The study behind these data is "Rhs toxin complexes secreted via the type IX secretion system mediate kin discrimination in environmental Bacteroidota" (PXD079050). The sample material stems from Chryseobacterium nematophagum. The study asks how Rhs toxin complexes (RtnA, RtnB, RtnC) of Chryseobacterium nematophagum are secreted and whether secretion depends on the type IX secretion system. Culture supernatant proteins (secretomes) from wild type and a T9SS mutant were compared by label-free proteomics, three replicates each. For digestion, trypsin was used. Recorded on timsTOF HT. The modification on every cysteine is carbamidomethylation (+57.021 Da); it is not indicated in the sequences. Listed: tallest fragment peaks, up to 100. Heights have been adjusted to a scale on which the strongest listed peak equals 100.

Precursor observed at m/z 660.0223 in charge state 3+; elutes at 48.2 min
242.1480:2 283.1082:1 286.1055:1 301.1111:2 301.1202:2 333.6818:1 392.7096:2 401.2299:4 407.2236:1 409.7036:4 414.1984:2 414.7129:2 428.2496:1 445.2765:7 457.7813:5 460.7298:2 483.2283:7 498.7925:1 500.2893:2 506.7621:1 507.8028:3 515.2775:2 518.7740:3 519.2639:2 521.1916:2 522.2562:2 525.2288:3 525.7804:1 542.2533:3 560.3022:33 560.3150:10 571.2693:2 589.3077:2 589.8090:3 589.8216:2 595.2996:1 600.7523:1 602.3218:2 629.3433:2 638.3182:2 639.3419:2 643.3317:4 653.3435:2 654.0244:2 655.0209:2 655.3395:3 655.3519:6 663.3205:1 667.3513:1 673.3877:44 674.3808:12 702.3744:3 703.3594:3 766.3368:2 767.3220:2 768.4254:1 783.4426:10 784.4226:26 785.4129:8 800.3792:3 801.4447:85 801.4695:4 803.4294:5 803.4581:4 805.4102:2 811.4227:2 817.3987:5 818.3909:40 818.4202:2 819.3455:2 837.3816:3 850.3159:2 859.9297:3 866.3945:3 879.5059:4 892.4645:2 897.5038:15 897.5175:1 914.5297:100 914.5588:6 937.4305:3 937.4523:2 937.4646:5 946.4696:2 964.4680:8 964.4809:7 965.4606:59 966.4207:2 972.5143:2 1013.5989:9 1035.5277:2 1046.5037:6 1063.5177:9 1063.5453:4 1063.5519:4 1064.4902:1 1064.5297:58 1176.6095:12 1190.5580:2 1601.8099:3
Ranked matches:
  KAVN[+0.9840]TSTDFVIQLDNAIK, probability 95%
Elemental formula: C87H144N22O30
Mass error: +1.6 ppm
Share of listed intensity explained: 71%
Bonds covered: 11 of 17
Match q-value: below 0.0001
Precursor neutral mass: 1977.045 Da
Order taken from the database: K1-T5, N15-A16, I17-K18
Peak assignments:
| m/z | ion |
|---|---|
| 242.1480 | internal IQ |
| 392.7096 | y7-17^2 |
| 401.2299 | y7^2 |
| 409.7036 | b8^2 |
| 414.1984 | internal LDNA |
| 428.2496 | y4-17 |
| 445.2765 | y4 |
| 483.2283 | b9^2 |
| 498.7925 | y9-17^2 |
| 515.2775 | b5 |
| 560.3022 | y5 |
| 589.3077 | b11^2 |
| 602.3218 | b6 |
| 629.3433 | y11-18^2 |
| 653.3435 | b12^2 |
| 654.0244 | prec-18^3 |
| 673.3877 | y6 |
| 703.3594 | b7 |
| 783.4426 | y7-18 |
| 784.4226 | y7-17 |
| 800.3792 | b8-18 |
| 801.4447 | y7 |
| 818.3909 | b8 |
| 859.9297 | b16^2 |
| 897.5038 | y8-17 |
| 914.5297 | y8 |
| 937.4646 | a9 |
| 965.4606 | b9 |
| 1013.5989 | y9 |
| 1046.5037 | b10-18 |
| 1064.5297 | b10 |